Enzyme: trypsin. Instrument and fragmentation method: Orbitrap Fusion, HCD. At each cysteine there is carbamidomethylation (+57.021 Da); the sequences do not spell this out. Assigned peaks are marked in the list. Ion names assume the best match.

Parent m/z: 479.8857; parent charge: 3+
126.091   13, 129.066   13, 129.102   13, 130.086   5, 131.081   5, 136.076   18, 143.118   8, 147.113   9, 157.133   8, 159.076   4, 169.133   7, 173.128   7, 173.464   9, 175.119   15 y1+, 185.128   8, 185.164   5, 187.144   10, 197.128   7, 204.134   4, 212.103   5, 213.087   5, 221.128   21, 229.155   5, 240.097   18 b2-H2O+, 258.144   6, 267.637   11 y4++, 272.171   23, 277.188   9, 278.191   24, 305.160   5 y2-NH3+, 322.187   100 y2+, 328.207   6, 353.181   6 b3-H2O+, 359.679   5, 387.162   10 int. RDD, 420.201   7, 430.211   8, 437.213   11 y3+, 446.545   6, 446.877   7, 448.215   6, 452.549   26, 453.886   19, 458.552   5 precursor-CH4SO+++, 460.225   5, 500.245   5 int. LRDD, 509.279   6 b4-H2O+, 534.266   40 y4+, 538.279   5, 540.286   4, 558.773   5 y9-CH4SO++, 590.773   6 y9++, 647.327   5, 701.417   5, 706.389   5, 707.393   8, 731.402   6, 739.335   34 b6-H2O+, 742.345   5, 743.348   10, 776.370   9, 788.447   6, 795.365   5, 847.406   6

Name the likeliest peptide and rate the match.
EQLRDDM[Oxidation]PDFR
Match confidence: very high, 99%

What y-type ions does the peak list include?
y1, y2, y3, y4 and y9.

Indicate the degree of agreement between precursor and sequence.
The calculated m/z equals 479.8858; accordingly, the error equals -0.1 ppm.

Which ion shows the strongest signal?
mz=322.187; ion=y2+; description=the last 2 residues (FR), charge 1+